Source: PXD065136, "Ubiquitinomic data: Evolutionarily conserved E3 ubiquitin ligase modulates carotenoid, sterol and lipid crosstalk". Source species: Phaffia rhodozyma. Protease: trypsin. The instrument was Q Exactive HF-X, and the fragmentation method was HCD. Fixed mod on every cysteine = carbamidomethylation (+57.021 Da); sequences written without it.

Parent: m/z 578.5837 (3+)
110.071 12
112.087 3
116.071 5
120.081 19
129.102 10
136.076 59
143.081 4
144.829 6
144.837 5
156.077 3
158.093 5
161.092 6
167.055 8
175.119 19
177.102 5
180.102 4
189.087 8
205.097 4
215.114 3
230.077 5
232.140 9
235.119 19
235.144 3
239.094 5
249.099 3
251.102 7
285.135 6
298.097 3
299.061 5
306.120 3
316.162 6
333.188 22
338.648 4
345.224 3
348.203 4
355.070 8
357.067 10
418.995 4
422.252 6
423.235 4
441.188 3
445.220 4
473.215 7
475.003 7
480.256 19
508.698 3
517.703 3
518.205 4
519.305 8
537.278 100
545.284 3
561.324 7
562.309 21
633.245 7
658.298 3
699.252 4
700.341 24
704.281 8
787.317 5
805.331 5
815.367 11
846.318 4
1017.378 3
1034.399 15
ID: STFHCATNDYGFTGR
Conf.: 99%
Calculated mass: 1732.7264 Da
Precursor mass error: +1.7 ppm
Explained intensity: 68%
Cleavages seen: 12 of 14
Protein: Taurine catabolism dioxygenase TauD/TfdA (A0A0F7SLC4)
Position in protein: 295-309
Taxon: Phaffia rhodozyma
Observed mass: 1732.729 Da
Fragment annotation:
110.071 12 imm. H
112.087 3 imm. R-NH3
116.071 5 ?
120.081 19 imm. F
129.102 10 ?
136.076 59 imm. Y
143.081 4 ?
144.829 6 ?
144.837 5 ?
156.077 3 ?
158.093 5 y(1)-NH3
161.092 6 a(2)
167.055 8 ?
175.119 19 y(1)
177.102 5 int(GF-CO)
180.102 4 ?
189.087 8 b(2)
205.097 4 int(GF)
215.114 3 y(2)-NH3
230.077 5 int(ND)
232.140 9 y(2)
235.119 19 ?
235.144 3 ?
239.094 5 ?
249.099 3 ?
251.102 7 ?
285.135 6 int(FH)
298.097 3 int(HC)
299.061 5 ?
306.120 3 ?
316.162 6 y(3)-NH3
333.188 22 y(3)
338.648 4 ?
345.224 3 ?
348.203 4 ?
355.070 8 ?
357.067 10 ?
418.995 4 ?
422.252 6 ?
423.235 4 ?
441.188 3 ?
445.220 4 a(4)
473.215 7 b(4)
475.003 7 ?
480.256 19 y(4)
508.698 3 b(9)-H2O(2+)
517.703 3 b(9)(2+)
518.205 4 b(9)(2+) M+1
519.305 8 ?
537.278 100 y(5)
545.284 3 ?
561.324 7 ?
562.309 21 ?
633.245 7 b(5)
658.298 3 ?
699.252 4 ?
700.341 24 y(6)
704.281 8 b(6)
787.317 5 b(7)-H2O
805.331 5 b(7)
815.367 11 y(7)
846.318 4 ?
1017.378 3 b(9)-NH3
1034.399 15 b(9)